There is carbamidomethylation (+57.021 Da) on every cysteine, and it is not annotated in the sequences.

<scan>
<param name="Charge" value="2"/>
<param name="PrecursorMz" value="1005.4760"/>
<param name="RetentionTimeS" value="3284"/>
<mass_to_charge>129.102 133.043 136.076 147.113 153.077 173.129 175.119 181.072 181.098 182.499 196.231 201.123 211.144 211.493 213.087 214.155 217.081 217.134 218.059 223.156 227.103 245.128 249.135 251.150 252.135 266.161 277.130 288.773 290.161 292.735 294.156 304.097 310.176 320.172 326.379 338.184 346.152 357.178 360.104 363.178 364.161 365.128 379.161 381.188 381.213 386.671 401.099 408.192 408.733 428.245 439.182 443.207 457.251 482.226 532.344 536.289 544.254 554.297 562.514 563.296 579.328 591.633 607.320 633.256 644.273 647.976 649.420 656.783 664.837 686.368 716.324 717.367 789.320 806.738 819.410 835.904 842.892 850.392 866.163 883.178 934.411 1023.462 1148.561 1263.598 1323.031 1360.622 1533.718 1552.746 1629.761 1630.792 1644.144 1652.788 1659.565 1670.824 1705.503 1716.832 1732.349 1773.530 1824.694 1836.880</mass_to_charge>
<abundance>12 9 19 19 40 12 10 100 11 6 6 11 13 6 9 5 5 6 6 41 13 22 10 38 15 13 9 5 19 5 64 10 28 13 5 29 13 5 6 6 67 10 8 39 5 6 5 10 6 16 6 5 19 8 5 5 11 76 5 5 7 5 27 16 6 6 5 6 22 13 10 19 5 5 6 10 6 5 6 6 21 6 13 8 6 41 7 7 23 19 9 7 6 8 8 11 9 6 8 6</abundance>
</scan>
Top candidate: [Carbamyl]-HISPTAPDTLGCYPFYK (99%)
Mods: carbamylation on the N-terminus | Explained intensity: 40% | Bonds covered: 10 of 16 | Source protein: DNA polymerase delta subunit 2 (POLD2, P49005) | Protein positions: 373-389 | Measured neutral mass: 2008.937 Da | Order taken from the database: P4-A6, P7-T9, G11-C12, P14-F15
Labelled peaks: 181.072 is b1+, 554.297 is y4+, 294.156 is b2+, 1360.622 is y11+, 153.077 is a1+, 381.188 is b3+, 310.176 is y2+, 1629.761 is y14+, 934.411 is y7+, 136.076 is imm Y, 147.113 is y1+, 717.367 is y5+, 266.161 is a2+, 129.102 is y1-H2O+, 408.192 is internal-YPF, 133.043 is imm C(cam), 482.226 is b9++, 644.273 is internal-PDTLGC, 363.178 is b3-H2O+, 536.289 is y4-H2O+, 357.178 is internal-SPTA, 850.392 is y15-NH3++

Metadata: Biological source: Homo sapiens. Proteolysis was carried out with trypsin. These are HCD spectra.